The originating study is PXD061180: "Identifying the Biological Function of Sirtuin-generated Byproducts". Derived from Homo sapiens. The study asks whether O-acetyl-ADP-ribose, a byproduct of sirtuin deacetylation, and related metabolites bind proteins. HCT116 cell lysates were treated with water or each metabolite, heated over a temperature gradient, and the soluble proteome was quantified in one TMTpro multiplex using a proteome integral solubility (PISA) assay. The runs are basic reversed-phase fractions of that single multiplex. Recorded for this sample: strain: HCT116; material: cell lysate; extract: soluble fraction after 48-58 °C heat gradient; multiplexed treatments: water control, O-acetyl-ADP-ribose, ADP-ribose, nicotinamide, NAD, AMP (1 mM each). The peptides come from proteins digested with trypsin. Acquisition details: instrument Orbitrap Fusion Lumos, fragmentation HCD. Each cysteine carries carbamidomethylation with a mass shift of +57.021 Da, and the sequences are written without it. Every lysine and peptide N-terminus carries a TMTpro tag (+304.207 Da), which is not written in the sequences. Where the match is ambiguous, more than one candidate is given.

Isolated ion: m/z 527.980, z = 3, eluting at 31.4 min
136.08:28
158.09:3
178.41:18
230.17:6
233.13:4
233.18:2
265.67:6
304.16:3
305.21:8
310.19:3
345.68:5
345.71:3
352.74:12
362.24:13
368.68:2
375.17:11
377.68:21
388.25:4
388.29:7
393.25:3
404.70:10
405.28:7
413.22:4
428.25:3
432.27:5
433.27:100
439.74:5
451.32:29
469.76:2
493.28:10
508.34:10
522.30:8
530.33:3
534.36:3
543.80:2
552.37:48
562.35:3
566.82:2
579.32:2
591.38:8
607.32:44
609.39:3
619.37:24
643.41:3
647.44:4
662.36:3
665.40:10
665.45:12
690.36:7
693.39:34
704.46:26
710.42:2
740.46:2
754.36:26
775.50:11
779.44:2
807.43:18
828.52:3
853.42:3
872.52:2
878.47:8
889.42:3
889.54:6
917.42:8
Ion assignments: 433.27 b2, 693.39 b4, 451.32 y1, 136.08 Y immonium, 704.46 y4, 807.43 b5, 362.24 b1, 352.74 y4 2+, 775.50 y5, 375.17 int PYN, 665.40 a4, 508.34 y2, 878.47 b6, 591.38 y3, 522.30 precursor-NH3 3+, 305.21 intact tag, 405.28 a2, 889.54 y6, 388.25 y5 2+, 530.33 b3, 566.82 y8-NH3 2+, 779.44 a5, 872.52 y6-NH3
Likeliest peptide: GAPYNALT(-h2o)GK (prob. 0.85)
Share of listed intensity explained: 52%
Bonds covered: 9 of 9
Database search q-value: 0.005
Protein match: Neudesin (NENF, Q9UMX5)
Location: 85-94
Protein's organism: Homo sapiens
Residues the ladder does not order: none